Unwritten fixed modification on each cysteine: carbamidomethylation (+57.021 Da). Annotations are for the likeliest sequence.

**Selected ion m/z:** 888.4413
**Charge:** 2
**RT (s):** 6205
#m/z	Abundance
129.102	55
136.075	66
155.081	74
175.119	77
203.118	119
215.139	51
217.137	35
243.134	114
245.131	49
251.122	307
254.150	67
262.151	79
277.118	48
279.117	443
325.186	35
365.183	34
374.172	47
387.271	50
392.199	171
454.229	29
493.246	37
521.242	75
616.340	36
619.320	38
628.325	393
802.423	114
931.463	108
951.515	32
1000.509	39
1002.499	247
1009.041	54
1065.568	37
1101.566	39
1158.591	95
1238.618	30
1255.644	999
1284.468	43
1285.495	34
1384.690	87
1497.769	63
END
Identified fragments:
155.08 → int PG
175.12 → y1
215.14 → int LE-28
217.14 → int ML-28
243.13 → int LE
245.13 → int ML
251.12 → a2
254.15 → int PGV
279.12 → b2
325.19 → int PGVA
374.17 → int MLE
387.27 → y3
392.20 → b3
454.23 → int PGVAE
493.25 → a4
521.24 → b4
616.34 → y5
619.32 → y11-18^2
628.33 → y11^2
802.42 → y6
931.46 → y7
1002.50 → y8
1101.57 → y9
1158.59 → y10
1238.62 → y11-17
1255.64 → y11
1384.69 → y12
1497.77 → y13
Suggested sequence: FMLEPGVAEWNDLVR
Confidence: 0.99
Not ruled out: none
Modified residues: none; Molecular formula: C81H122N20O23S; Bonds covered: 11 of 14; Protein match: Glutamate--tRNA ligase (gltX, A0ABX6EJR6); Position in protein: 147-161; Observed mass: 1774.868 Da; Order not fixed by the main ion series: F1-M2, N11-D12, L13-V14

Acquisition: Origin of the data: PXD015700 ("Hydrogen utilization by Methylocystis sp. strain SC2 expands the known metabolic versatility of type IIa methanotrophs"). Material from Methylocystis hydrogenophila was analysed. The sample: strain: SC2; material: cells. Proteolysis: trypsin. The peptides were measured on Q Exactive.